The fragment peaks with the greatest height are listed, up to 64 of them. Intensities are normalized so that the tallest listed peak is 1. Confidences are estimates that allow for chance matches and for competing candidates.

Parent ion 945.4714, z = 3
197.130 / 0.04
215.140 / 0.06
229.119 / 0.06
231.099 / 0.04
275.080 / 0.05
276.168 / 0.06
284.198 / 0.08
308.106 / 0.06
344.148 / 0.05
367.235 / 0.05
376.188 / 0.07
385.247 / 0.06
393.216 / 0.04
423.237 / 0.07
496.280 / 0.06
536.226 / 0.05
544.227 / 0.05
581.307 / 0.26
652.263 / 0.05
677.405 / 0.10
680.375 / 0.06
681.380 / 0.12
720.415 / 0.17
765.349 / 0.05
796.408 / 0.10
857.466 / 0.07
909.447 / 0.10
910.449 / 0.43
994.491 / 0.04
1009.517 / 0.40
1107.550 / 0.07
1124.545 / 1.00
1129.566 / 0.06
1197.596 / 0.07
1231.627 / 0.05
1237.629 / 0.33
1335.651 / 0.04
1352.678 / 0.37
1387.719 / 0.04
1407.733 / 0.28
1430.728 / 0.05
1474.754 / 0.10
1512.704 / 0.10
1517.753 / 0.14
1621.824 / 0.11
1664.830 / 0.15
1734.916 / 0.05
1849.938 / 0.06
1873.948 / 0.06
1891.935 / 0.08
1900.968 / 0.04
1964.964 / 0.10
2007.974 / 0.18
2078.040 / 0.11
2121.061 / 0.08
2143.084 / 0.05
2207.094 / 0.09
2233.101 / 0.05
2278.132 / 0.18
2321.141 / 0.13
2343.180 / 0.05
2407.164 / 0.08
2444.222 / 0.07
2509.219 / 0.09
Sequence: not identified

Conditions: The sample was obtained from Enterobacter cloacae. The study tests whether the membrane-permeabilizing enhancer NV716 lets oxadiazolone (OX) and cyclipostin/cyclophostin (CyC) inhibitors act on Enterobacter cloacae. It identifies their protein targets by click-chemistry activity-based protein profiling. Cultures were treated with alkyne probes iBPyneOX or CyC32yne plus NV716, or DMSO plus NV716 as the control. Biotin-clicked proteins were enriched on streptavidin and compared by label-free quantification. The protein sample was treated with trypsin for digestion. The instrument was Q Exactive Plus. These are deconvoluted peaks, so an ion of higher charge, the precursor included, can appear at its 1+ m/z.